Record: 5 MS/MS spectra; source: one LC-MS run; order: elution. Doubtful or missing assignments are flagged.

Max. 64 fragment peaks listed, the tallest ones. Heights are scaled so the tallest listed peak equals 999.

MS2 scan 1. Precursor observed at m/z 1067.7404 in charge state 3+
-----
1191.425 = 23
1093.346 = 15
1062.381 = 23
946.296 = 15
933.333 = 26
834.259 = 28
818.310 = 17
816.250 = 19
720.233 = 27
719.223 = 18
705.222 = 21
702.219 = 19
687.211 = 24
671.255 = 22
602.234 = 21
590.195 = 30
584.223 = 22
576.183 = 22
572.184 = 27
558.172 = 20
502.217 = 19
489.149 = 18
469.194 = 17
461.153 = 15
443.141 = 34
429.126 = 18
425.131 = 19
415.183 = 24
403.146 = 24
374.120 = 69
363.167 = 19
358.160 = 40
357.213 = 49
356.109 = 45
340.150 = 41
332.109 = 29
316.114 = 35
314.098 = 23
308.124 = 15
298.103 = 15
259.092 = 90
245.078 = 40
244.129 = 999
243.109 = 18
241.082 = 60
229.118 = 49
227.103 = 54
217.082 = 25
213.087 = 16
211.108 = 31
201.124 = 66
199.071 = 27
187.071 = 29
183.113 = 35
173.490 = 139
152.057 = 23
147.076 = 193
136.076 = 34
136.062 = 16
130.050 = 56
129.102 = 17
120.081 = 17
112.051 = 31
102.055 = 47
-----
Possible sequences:
1) EVEEDSEDEEM(ox)SEDEEDDSSGEEVVIPQ (prob. 90%)
Modifications: oxidation on M11; Chemical formula: C125H189N29O67S; Theoretical neutral mass: 3200.1994 Da; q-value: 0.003; Protein: Nucleolin (NCL, P19338)
Peak labels:
-----
1191.425 = 23 = b10
1093.346 = 15 = n/a
1062.381 = 23 = b9
946.296 = 15 = n/a
933.333 = 26 = b8
834.259 = 28 = n/a
818.310 = 17 = b7
816.250 = 19 = n/a
720.233 = 27 = n/a
719.223 = 18 = n/a
705.222 = 21 = n/a
702.219 = 19 = n/a
687.211 = 24 = n/a
671.255 = 22 = b6-H2O
602.234 = 21 = b5
590.195 = 30 = n/a
584.223 = 22 = b5-H2O
576.183 = 22 = n/a
572.184 = 27 = n/a
558.172 = 20 = n/a
502.217 = 19 = n/a
489.149 = 18 = int DEED
469.194 = 17 = b4-H2O
461.153 = 15 = int EEDS
443.141 = 34 = n/a
429.126 = 18 = n/a
425.131 = 19 = n/a
415.183 = 24 = int GEEV
403.146 = 24 = int SGEE
374.120 = 69 = int EED
363.167 = 19 = n/a
358.160 = 40 = b3
357.213 = 49 = y3
356.109 = 45 = int EED-H2O
340.150 = 41 = b3-H2O
332.109 = 29 = int EDS
316.114 = 35 = int GEE
314.098 = 23 = int EDS-H2O
308.124 = 15 = n/a
298.103 = 15 = int GEE-H2O
259.092 = 90 = int EE
245.078 = 40 = int ED
244.129 = 999 = y2
243.109 = 18 = n/a
241.082 = 60 = int EE-H2O
229.118 = 49 = b2
227.103 = 54 = y2-NH3
217.082 = 25 = int SE
213.087 = 16 = n/a
211.108 = 31 = b2-H2O
201.124 = 66 = a2
199.071 = 27 = int SE-H2O
187.071 = 29 = int GE
183.113 = 35 = n/a
173.490 = 139 = n/a
152.057 = 23 = n/a
147.076 = 193 = y1
136.076 = 34 = n/a
136.062 = 16 = n/a
130.050 = 56 = y1-NH3
129.102 = 17 = n/a
120.081 = 17 = n/a
112.051 = 31 = n/a
102.055 = 47 = a1
-----

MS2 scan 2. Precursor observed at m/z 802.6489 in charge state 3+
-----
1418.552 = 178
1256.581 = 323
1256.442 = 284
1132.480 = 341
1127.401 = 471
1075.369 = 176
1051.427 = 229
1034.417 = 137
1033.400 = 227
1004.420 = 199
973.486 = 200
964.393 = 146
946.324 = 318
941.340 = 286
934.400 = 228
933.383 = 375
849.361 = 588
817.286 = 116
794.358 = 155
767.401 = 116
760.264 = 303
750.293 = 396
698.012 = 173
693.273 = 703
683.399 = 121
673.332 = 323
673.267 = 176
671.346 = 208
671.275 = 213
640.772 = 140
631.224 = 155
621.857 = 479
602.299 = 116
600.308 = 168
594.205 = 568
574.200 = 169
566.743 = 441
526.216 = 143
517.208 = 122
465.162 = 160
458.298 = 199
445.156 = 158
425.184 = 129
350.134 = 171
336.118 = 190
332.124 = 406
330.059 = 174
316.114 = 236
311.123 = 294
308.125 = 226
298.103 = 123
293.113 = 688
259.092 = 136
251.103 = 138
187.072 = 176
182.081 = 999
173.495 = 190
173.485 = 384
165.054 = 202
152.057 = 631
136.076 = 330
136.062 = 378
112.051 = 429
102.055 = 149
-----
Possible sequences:
1) (cam)-DYEEVGVDSVEGEGEEEGEEY (prob. 60%)
2) D(cam)YEEVGVDSVEGEGEEEGEEY (prob. 10%)
Peak labels (top candidate):
-----
1418.552 = 178 = n/a
1256.581 = 323 = n/a
1256.442 = 284 = y11
1132.480 = 341 = b10-H2O
1127.401 = 471 = y10
1075.369 = 176 = n/a
1051.427 = 229 = b9
1034.417 = 137 = n/a
1033.400 = 227 = b9-H2O
1004.420 = 199 = n/a
973.486 = 200 = n/a
964.393 = 146 = b8
946.324 = 318 = n/a
941.340 = 286 = y8
934.400 = 228 = n/a
933.383 = 375 = n/a
849.361 = 588 = b7
817.286 = 116 = n/a
794.358 = 155 = n/a
767.401 = 116 = n/a
760.264 = 303 = n/a
750.293 = 396 = b6
698.012 = 173 = n/a
693.273 = 703 = b5
683.399 = 121 = n/a
673.332 = 323 = n/a
673.267 = 176 = n/a
671.346 = 208 = n/a
671.275 = 213 = n/a
640.772 = 140 = n/a
631.224 = 155 = n/a
621.857 = 479 = n/a
602.299 = 116 = n/a
600.308 = 168 = n/a
594.205 = 568 = b4
574.200 = 169 = n/a
566.743 = 441 = n/a
526.216 = 143 = n/a
517.208 = 122 = n/a
465.162 = 160 = b3
458.298 = 199 = n/a
445.156 = 158 = int EGEE
425.184 = 129 = n/a
350.134 = 171 = n/a
336.118 = 190 = b2
332.124 = 406 = n/a
330.059 = 174 = n/a
316.114 = 236 = int EGE
311.123 = 294 = y2
308.125 = 226 = a2
298.103 = 123 = int EGE-H2O
293.113 = 688 = y2-H2O
259.092 = 136 = int EE
251.103 = 138 = n/a
187.072 = 176 = int EG
182.081 = 999 = y1
173.495 = 190 = n/a
173.485 = 384 = n/a
165.054 = 202 = n/a
152.057 = 631 = n/a
136.076 = 330 = Imm-Y
136.062 = 378 = n/a
112.051 = 429 = n/a
102.055 = 149 = Imm-E
-----

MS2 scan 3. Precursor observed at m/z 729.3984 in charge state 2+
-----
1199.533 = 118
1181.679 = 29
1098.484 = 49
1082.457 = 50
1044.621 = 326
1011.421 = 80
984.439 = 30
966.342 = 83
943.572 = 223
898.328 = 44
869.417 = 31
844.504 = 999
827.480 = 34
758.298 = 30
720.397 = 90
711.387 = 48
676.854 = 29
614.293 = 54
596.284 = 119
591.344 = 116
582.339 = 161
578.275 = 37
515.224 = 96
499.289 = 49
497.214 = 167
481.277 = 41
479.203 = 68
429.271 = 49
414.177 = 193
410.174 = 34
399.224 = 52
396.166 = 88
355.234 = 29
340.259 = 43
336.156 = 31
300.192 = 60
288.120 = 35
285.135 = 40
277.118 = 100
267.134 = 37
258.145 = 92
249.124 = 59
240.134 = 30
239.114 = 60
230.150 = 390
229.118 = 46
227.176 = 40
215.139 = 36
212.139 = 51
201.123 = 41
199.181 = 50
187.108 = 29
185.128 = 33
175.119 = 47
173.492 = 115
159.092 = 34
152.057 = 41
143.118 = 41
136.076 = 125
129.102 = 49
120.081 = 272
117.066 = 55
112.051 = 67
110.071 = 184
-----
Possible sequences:
1) EFHTVPFQLLAR (prob. 90%)
Modifications: none; Chemical formula: C69H104N18O17; Theoretical neutral mass: 1456.7827 Da; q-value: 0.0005; Protein: Galectin-3-binding protein (LGALS3BP, Q08380)
Peak labels:
-----
1199.533 = 118 = n/a
1181.679 = 29 = y10
1098.484 = 49 = n/a
1082.457 = 50 = n/a
1044.621 = 326 = y9
1011.421 = 80 = n/a
984.439 = 30 = n/a
966.342 = 83 = n/a
943.572 = 223 = y8
898.328 = 44 = n/a
869.417 = 31 = n/a
844.504 = 999 = y7
827.480 = 34 = y7-NH3
758.298 = 30 = n/a
720.397 = 90 = parent-H2O^2
711.387 = 48 = n/a
676.854 = 29 = n/a
614.293 = 54 = b5
596.284 = 119 = b5-H2O
591.344 = 116 = y10^2
582.339 = 161 = y10-H2O^2
578.275 = 37 = n/a
515.224 = 96 = b4
499.289 = 49 = n/a
497.214 = 167 = b4-H2O
481.277 = 41 = n/a
479.203 = 68 = n/a
429.271 = 49 = n/a
414.177 = 193 = b3
410.174 = 34 = n/a
399.224 = 52 = n/a
396.166 = 88 = b3-H2O
355.234 = 29 = int QLL
340.259 = 43 = n/a
336.156 = 31 = n/a
300.192 = 60 = n/a
288.120 = 35 = n/a
285.135 = 40 = int FH
277.118 = 100 = b2
267.134 = 37 = n/a
258.145 = 92 = n/a
249.124 = 59 = a2
240.134 = 30 = n/a
239.114 = 60 = int HT
230.150 = 390 = n/a
229.118 = 46 = n/a
227.176 = 40 = int LL
215.139 = 36 = n/a
212.139 = 51 = n/a
201.123 = 41 = int TV
199.181 = 50 = int LL-CO
187.108 = 29 = n/a
185.128 = 33 = int LA
175.119 = 47 = y1
173.492 = 115 = n/a
159.092 = 34 = n/a
152.057 = 41 = n/a
143.118 = 41 = n/a
136.076 = 125 = n/a
129.102 = 49 = n/a
120.081 = 272 = Imm-F
117.066 = 55 = n/a
112.051 = 67 = n/a
110.071 = 184 = Imm-H
-----

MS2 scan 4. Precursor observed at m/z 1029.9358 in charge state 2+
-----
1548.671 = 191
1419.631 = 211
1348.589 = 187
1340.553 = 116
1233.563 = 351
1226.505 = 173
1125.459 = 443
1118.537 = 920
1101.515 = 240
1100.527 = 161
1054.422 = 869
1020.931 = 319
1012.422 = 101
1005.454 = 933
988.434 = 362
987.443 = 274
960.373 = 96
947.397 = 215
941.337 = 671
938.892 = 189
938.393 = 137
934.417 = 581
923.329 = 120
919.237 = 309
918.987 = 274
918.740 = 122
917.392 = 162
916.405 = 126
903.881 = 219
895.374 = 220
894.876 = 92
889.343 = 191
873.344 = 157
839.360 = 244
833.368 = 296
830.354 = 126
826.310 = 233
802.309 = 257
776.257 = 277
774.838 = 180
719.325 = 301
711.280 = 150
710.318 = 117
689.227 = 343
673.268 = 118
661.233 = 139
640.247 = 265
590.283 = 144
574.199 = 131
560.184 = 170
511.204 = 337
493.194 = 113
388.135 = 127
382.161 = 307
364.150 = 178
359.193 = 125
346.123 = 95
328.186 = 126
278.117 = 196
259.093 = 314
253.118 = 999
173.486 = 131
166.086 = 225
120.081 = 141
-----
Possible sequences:
1) VIDFDENTALDDAEEESF (prob. 99%)
Modifications: none; Chemical formula: C88H127N19O38; Theoretical neutral mass: 2057.8589 Da; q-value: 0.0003; Protein: Reticulocalbin-2 (RCN2, Q14257)
Peak labels:
-----
1548.671 = 191 = b14
1419.631 = 211 = b13
1348.589 = 187 = b12
1340.553 = 116 = y12
1233.563 = 351 = b11
1226.505 = 173 = y11
1125.459 = 443 = y10
1118.537 = 920 = b10
1101.515 = 240 = b10-NH3
1100.527 = 161 = b10-H2O
1054.422 = 869 = y9
1020.931 = 319 = parent-H2O^2
1012.422 = 101 = n/a
1005.454 = 933 = b9
988.434 = 362 = b9-NH3
987.443 = 274 = b9-H2O
960.373 = 96 = n/a
947.397 = 215 = n/a
941.337 = 671 = y8
938.892 = 189 = n/a
938.393 = 137 = n/a
934.417 = 581 = b8
923.329 = 120 = y8-H2O
919.237 = 309 = n/a
918.987 = 274 = n/a
918.740 = 122 = n/a
917.392 = 162 = b8-NH3
916.405 = 126 = b8-H2O
903.881 = 219 = n/a
895.374 = 220 = n/a
894.876 = 92 = n/a
889.343 = 191 = n/a
873.344 = 157 = n/a
839.360 = 244 = n/a
833.368 = 296 = b7
830.354 = 126 = n/a
826.310 = 233 = y7
802.309 = 257 = n/a
776.257 = 277 = n/a
774.838 = 180 = n/a
719.325 = 301 = b6
711.280 = 150 = y6
710.318 = 117 = n/a
689.227 = 343 = n/a
673.268 = 118 = n/a
661.233 = 139 = n/a
640.247 = 265 = y5
590.283 = 144 = b5
574.199 = 131 = n/a
560.184 = 170 = n/a
511.204 = 337 = y4
493.194 = 113 = y4-H2O
388.135 = 127 = int EEE
382.161 = 307 = y3
364.150 = 178 = y3-H2O
359.193 = 125 = n/a
346.123 = 95 = int EES
328.186 = 126 = b3
278.117 = 196 = n/a
259.093 = 314 = int EE
253.118 = 999 = y2
173.486 = 131 = n/a
166.086 = 225 = y1
120.081 = 141 = Imm-F
-----

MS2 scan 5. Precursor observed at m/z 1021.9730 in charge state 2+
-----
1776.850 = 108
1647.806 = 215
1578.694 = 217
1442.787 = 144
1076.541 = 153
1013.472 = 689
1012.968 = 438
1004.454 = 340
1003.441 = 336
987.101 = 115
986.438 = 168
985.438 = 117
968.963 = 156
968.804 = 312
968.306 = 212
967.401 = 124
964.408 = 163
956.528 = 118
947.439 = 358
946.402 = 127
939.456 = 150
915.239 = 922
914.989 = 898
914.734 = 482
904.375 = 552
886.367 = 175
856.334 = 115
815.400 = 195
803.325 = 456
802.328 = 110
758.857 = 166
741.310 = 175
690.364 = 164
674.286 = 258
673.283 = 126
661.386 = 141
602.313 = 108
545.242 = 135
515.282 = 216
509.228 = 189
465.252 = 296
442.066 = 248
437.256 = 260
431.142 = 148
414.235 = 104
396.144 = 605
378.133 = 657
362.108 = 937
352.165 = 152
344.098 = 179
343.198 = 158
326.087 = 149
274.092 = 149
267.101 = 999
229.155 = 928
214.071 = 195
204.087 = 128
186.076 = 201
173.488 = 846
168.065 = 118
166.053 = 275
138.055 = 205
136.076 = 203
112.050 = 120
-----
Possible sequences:
1) FFGLPQTGDLDQNTIETM(ox) (prob. 90%)
Modifications: oxidation on M18; Chemical formula: C89H135N21O32S; Theoretical neutral mass: 2041.9303 Da; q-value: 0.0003; Protein: 72 kDa type IV collagenase (MMP2, P08253)
Peak labels:
-----
1776.850 = 108 = b16
1647.806 = 215 = b15
1578.694 = 217 = y14
1442.787 = 144 = n/a
1076.541 = 153 = b10
1013.472 = 689 = parent-H2O^2 iso1
1012.968 = 438 = parent-H2O^2
1004.454 = 340 = n/a
1003.441 = 336 = n/a
987.101 = 115 = n/a
986.438 = 168 = n/a
985.438 = 117 = n/a
968.963 = 156 = n/a
968.804 = 312 = n/a
968.306 = 212 = n/a
967.401 = 124 = y8
964.408 = 163 = n/a
956.528 = 118 = n/a
947.439 = 358 = n/a
946.402 = 127 = n/a
939.456 = 150 = n/a
915.239 = 922 = n/a
914.989 = 898 = n/a
914.734 = 482 = n/a
904.375 = 552 = n/a
886.367 = 175 = n/a
856.334 = 115 = n/a
815.400 = 195 = n/a
803.325 = 456 = n/a
802.328 = 110 = n/a
758.857 = 166 = n/a
741.310 = 175 = n/a
690.364 = 164 = b6
674.286 = 258 = n/a
673.283 = 126 = n/a
661.386 = 141 = n/a
602.313 = 108 = n/a
545.242 = 135 = n/a
515.282 = 216 = n/a
509.228 = 189 = y4
465.252 = 296 = b4
442.066 = 248 = n/a
437.256 = 260 = a4
431.142 = 148 = n/a
414.235 = 104 = n/a
396.144 = 605 = y3
378.133 = 657 = y3-H2O
362.108 = 937 = n/a
352.165 = 152 = b3
344.098 = 179 = n/a
343.198 = 158 = n/a
326.087 = 149 = n/a
274.092 = 149 = n/a
267.101 = 999 = y2
229.155 = 928 = n/a
214.071 = 195 = n/a
204.087 = 128 = n/a
186.076 = 201 = n/a
173.488 = 846 = n/a
168.065 = 118 = n/a
166.053 = 275 = y1
138.055 = 205 = n/a
136.076 = 203 = n/a
112.050 = 120 = n/a
-----

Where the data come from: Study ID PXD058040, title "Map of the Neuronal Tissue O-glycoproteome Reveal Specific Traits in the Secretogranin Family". Species sampled: Homo sapiens. Sample details: strain: SH-SY5Y; material: conditioned culture medium (secretome); genotype: wild type; medium: serum-free RPMI. Protease used: trypsin. How were the spectra acquired? On Orbitrap Fusion, using HCD.